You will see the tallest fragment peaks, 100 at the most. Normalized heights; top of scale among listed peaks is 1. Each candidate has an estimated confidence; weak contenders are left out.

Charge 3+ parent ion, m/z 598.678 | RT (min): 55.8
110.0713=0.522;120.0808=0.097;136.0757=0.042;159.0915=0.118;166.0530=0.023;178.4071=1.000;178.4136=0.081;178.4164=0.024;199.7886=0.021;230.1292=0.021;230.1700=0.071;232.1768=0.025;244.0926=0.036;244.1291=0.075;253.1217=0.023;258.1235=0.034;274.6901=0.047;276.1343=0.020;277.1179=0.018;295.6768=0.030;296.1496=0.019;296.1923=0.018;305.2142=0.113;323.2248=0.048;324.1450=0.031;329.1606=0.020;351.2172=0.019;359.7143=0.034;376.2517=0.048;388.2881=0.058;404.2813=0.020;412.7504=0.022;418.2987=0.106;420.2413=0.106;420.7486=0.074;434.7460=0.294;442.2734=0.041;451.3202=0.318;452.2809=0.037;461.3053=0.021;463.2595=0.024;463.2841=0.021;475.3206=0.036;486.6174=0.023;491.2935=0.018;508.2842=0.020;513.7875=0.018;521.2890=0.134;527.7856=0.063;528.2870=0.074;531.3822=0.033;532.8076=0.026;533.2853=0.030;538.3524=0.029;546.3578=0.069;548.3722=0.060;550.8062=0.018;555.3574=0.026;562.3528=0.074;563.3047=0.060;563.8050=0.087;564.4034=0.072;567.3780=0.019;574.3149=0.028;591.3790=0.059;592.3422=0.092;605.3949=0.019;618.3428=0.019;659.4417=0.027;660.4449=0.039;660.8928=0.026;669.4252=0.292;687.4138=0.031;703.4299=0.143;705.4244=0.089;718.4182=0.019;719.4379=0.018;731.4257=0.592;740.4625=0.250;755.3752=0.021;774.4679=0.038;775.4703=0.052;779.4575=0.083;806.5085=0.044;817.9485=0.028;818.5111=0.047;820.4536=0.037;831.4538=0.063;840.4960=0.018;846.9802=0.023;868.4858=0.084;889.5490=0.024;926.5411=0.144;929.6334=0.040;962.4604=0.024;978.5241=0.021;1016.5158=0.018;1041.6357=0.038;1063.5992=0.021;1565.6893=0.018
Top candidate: (tmtpro)-DTPLHWAAFK(tmtpro)
Confidence in the match: very strong
Close rivals: -
Formula: C73[13C]14H130N16[15N]4O20 | Matched intensity: 48% | Cleavages seen: 8 of 9 | Source protein: Ankyrin repeat and SOCS box protein 8 (ASB8, Q9H765) | Taxon: Homo sapiens | Neutral mass: 1793.012 Da
Fragment annotation: 451.32 (y1); 669.43 (y3); 740.46 (y4); 926.54 (y5); 1063.60 (y6); 420.24 (b1); 521.29 (b2); 618.34 (b3); 731.43 (b4); 868.49 (b5); 434.75 (b5^2); 527.79 (b6^2); 563.30 (b7^2); 703.43 (a4); 230.13 (int(WA-CO)); 258.12 (int(WA)); 296.15 (int(HW-CO)); 324.15 (int(HW)); 329.16 (int(WAA)); 110.07 (imm(H)); 120.08 (imm(F)); 159.09 (imm(W)); 305.21 (tag ion); 528.29 (b6^2 isotope)

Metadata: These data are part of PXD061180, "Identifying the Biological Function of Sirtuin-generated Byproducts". Organism(s): Homo sapiens. For digestion, trypsin was used. How were the spectra acquired? On Orbitrap Fusion Lumos, using HCD.